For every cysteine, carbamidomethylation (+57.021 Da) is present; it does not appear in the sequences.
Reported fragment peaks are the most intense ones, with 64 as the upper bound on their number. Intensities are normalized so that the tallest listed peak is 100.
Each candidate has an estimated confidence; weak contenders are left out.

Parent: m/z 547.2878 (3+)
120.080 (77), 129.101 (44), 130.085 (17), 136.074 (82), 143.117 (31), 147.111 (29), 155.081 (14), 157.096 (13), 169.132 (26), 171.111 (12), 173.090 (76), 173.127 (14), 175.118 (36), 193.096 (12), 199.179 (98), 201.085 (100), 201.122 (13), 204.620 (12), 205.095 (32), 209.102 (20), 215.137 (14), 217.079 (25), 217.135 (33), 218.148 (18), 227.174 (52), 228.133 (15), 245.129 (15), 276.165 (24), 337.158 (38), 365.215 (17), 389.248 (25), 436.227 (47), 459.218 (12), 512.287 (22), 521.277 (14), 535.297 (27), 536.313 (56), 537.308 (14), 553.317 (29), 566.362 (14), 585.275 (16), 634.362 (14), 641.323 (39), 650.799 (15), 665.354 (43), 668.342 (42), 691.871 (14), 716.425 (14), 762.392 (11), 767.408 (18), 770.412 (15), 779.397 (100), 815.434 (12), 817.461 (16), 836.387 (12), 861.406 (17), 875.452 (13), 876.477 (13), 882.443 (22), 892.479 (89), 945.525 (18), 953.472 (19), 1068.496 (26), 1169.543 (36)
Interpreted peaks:
175.118  y1
553.317  y5
668.342  y6
767.408  y7
882.443  y8
953.472  y9
1068.496  y10
1169.543  y11
585.275  y11++
650.799  y12++
227.174  b2
204.620  y3-NH3++
199.179  a2
First choice: LIIMTDADVDGAHIR (confidence 0.99)
Monoisotopic mass: 1638.8399 Da
Error: +1.0 ppm
Observed mass: 1638.842 Da
Stretches of unproven order: G11-I14
Probably co-isolated: AHQVVEDGYEFFAK, 3+, precursor 547.26. Ions: y1 147.111, b2 209.102, y2 218.148, b3 337.158, y3 365.215, b4 436.227, b5 535.297, y5 641.323, b8 836.387, y7 861.406

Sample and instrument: The proteins underwent trypsin digestion. Which instrument and fragmentation? Orbitrap Exploris 480 and HCD.